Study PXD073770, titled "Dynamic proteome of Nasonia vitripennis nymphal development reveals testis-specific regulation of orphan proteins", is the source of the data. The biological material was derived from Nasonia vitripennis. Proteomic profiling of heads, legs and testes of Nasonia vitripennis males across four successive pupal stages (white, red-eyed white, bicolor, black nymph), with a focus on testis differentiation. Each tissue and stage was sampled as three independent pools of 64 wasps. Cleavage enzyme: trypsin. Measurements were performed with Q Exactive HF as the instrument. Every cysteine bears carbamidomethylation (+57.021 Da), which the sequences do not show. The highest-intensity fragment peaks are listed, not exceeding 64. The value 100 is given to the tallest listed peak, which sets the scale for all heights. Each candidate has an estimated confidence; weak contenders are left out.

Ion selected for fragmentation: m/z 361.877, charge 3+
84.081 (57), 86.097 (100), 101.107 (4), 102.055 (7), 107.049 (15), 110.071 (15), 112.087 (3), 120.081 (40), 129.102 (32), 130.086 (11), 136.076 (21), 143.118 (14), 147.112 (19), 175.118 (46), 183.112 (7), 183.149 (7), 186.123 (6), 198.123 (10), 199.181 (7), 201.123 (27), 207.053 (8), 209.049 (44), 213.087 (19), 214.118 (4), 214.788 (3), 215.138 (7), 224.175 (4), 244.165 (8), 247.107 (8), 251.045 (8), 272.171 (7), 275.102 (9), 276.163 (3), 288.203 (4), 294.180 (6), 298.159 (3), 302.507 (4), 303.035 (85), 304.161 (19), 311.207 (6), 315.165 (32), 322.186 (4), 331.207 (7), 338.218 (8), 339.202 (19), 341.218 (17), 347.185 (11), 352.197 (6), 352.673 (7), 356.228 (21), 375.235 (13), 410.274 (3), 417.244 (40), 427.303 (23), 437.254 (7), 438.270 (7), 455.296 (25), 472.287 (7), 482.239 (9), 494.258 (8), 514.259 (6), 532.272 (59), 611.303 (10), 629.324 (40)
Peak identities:
  84.081 imm. K-17
  86.097 imm. L/I
  101.107 a1
  102.055 imm. E
  112.087 imm. R-17
  175.118 y1
  186.123 internal-NV-28
  213.087 internal-PD
  214.118 internal-NV
  224.175 b2-18
  304.161 y2
  315.165 y5^2+
  338.218 b3-18
  339.202 b3-17
  356.228 b3
  417.244 y3
  427.303 a4
  438.270 b4-17
  455.296 b4
  514.259 y4-18
  532.272 y4
  629.324 y5
Call: KINVPDLER (confident)
Modified residues: none | Formula: C47H82N14O15 | Monoisotopic mass: 1082.6084 Da | Share of listed intensity explained: 50% | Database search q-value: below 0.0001 | Protein: Protein DPCD (A0A7M7TEQ9) | Taxon: Nasonia vitripennis | Order not fixed by the main ion series: K1-N3